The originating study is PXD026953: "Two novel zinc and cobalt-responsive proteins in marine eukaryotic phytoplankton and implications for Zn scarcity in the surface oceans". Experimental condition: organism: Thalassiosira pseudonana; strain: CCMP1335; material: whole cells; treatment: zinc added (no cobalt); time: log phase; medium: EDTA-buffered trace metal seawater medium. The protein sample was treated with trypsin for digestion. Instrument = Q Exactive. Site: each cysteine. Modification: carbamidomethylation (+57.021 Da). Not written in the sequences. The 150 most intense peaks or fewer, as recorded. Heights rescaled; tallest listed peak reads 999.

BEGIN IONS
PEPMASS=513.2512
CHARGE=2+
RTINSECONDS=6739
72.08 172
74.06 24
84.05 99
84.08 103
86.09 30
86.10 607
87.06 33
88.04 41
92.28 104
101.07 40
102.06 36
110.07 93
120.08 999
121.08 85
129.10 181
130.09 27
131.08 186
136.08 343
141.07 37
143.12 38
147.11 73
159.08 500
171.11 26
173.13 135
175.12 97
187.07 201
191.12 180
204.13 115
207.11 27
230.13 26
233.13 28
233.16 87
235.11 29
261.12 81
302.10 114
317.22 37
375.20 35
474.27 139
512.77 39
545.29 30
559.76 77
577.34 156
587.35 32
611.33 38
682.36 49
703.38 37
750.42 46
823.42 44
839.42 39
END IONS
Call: DADFPYIGK - 99%
Calculated mass: 1024.4866 Da
Intensity explained: 65%
Protein match: NAD(P)-binding domain-containing protein (THAPSDRAFT_9467, B8CBE7)
Protein positions: 245-253
Measured neutral mass: 1024.488 Da
Order not fixed by the main ion series: D1-A2, P5-Y6
Annotated peaks: 147.11 y1, 204.13 y2, 317.22 y3, 577.34 y5, 839.42 y7, 187.07 b2, 302.10 b3, 129.10 y1-H2O, 130.09 y1-NH3, 88.04 a1, 159.08 a2, 143.12 internal IG-CO, 171.11 internal IG, 233.13 internal PY-CO, 261.12 internal PY, 84.08 immonium K-NH3, 86.10 immonium L/I, 120.08 immonium F, 136.08 immonium Y, 121.08 immonium F M+1